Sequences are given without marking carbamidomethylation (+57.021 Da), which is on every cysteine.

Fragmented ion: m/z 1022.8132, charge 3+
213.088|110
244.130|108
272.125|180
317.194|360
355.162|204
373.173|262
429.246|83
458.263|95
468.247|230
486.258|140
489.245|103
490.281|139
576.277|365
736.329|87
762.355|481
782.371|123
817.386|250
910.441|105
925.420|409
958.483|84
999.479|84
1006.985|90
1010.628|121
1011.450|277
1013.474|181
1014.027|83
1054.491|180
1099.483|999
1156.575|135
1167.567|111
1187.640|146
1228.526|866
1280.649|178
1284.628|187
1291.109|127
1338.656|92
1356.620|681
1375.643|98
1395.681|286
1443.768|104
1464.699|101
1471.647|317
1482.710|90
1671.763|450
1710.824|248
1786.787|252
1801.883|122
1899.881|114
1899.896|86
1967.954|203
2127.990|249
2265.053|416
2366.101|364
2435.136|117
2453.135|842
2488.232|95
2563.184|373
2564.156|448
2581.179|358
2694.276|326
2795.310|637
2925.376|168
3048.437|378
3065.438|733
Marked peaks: 317.194 (y3 +AAR); 489.245 (y5 +GD); 576.277 (y6 +S); 762.355 (y7 +W); 925.420 (y8 +Y); 1099.483 (y10 +SS); 1228.526 (y11 +E); 1356.620 (y12 +K); 1471.647 (y13 +D); 736.329 (y13(2+)); 1671.763 (y15 +SL); 1786.787 (y16 +D); 1899.881 (y17 +L); 1006.985 (y18(2+) +L); 2127.990 (y19 +D); 2265.053 (y20 +H); 2366.101 (y21 +T); 2453.135 (y22 +S); 2581.179 (y23 +Q); 1291.109 (y23(2+)); 2694.276 (y24 +L); 2795.310 (y25 +T); 272.125 (b3 +AAE); 373.173 (b4 +T); 486.258 (b5 +L); 1054.491 (b10); 1167.567 (b11 +L); 1280.649 (b12 +L); 1395.681 (b13 +D); 1482.710 (b14 +S); 1710.824 (b16 +LD); 1967.954 (b18 +KE); 1375.643 (b25(2+)); 2435.136 (y22-H2O); 2563.184 (y23-H2O); 2564.156 (y23-NH3); 355.162 (b4-H2O); 468.247 (b5-H2O); 1464.699 (b14-H2O); 244.130 (a3); 458.263 (a5)
Best candidate: AAETLQSTHDLLDSLDKESSYWSGDAAR
Estimated confidence: very strong, 99%
Modifications: none; Monoisotopic mass: 3065.4214 Da; Explained intensity: 76%; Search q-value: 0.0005; Source protein: Putative T7SS secretion signal domain-containing protein (SRIMR7_32845, A0ABY3Z9G0); Location: 30-57; Order not fixed by the main ion series: A1-E3, G24-D25, A26-R28

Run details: The sample comes from Streptomyces rimosus subsp. rimosus. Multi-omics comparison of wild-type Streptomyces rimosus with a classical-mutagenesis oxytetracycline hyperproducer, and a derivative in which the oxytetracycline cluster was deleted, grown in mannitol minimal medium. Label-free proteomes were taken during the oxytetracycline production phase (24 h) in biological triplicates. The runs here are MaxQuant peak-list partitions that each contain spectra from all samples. Proteolysis was carried out with trypsin. The spectra were recorded on Q Exactive HF. These are deconvoluted peaks, so an ion of higher charge, the precursor included, can appear at its 1+ m/z.